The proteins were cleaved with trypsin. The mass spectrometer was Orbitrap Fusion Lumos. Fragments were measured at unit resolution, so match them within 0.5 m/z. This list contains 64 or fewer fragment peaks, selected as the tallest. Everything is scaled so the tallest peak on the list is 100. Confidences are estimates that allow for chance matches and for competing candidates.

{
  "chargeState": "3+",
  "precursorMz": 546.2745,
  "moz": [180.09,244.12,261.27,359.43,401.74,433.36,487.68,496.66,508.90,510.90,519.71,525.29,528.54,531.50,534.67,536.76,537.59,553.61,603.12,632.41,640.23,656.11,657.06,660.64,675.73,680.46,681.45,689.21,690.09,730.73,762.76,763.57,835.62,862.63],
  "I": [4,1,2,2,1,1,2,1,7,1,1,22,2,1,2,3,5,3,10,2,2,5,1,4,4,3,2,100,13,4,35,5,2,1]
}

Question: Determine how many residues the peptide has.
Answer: A total of 14 residues.

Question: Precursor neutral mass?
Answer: Neutral mass = 3 × (m/z − 1.00728) = 1635.802 Da.

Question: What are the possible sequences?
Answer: IM[+15.9949]GDVNRPTYDAIR
Probability correct: 99%

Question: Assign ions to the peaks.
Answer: b2 261.27, y13 3+ 508.90, y9 2+ 553.61, y10 2+ 603.12, b11 2+ 640.23, y11 2+ 660.64, b12 2+ 675.73, y12 2+ 689.21, y13 2+ 762.76, y7 835.62